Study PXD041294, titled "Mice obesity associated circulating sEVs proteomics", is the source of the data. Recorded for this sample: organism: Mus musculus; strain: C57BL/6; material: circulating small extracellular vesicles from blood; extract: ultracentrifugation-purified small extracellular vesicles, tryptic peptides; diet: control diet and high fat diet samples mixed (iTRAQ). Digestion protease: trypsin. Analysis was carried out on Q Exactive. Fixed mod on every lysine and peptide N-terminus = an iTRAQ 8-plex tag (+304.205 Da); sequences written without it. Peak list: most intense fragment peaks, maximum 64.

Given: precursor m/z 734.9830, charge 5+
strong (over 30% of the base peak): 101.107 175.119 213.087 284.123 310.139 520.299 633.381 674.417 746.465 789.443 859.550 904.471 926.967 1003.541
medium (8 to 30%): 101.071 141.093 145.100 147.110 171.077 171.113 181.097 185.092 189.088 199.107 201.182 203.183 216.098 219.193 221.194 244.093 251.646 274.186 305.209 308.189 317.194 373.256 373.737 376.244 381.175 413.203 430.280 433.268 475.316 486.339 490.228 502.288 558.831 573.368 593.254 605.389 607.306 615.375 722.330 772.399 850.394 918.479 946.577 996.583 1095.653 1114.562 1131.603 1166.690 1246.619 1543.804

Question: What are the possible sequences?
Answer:
#1 QSLILSTSQTTAPDAPPDPTVDQVDDTSIVVR [0.99]

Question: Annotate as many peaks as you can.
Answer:
| m/z | ion |
|---|---|
| 101.071 | Q immonium |
| 171.077 | ST-H2O internal |
| 171.113 | PT-CO internal |
| 175.119 | y_1 |
| 181.097 | PT-H2O internal |
| 185.092 | PD-CO internal |
| 189.088 | ST internal |
| 199.107 | PT internal |
| 213.087 | PD internal |
| 216.098 | SQ internal |
| 244.093 | DQ internal |
| 274.186 | y_2 |
| 284.123 | APD internal |
| 305.209 | whole tag |
| 310.139 | PPD internal |
| 373.256 | y_3 |
| 381.175 | PDAP internal |
| 413.203 | DPTV internal |
| 433.268 | b_1 |
| 486.339 | y_4 |
| 502.288 | b_2-H2O |
| 520.299 | b_2 |
| 573.368 | y_5 |
| 593.254 | PDAPPD internal |
| 605.389 | a_3 |
| 607.306 | PPDPTV internal |
| 615.375 | b_3-H2O |
| 633.381 | b_3 |
| 674.417 | y_6 |
| 746.465 | b_4 |
| 772.399 | y_14^2+ |
| 789.443 | y_7 |
| 859.550 | b_5 |
| 904.471 | y_8 |
| 918.479 | p^4+ |
| 926.967 | y_17^2+ |
| 946.577 | b_6 |
| 1003.541 | y_9 |
| 1114.562 | y_10-NH3 |
| 1131.603 | y_10 |
| 1246.619 | y_11 |
| 1543.804 | y_14 |

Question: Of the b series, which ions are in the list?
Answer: b1, b2, b3, b4, b5 and b6.

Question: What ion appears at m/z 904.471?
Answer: m/z 904.471 = y_8; the last 8 residues (DDTSIVVR), charge 1+.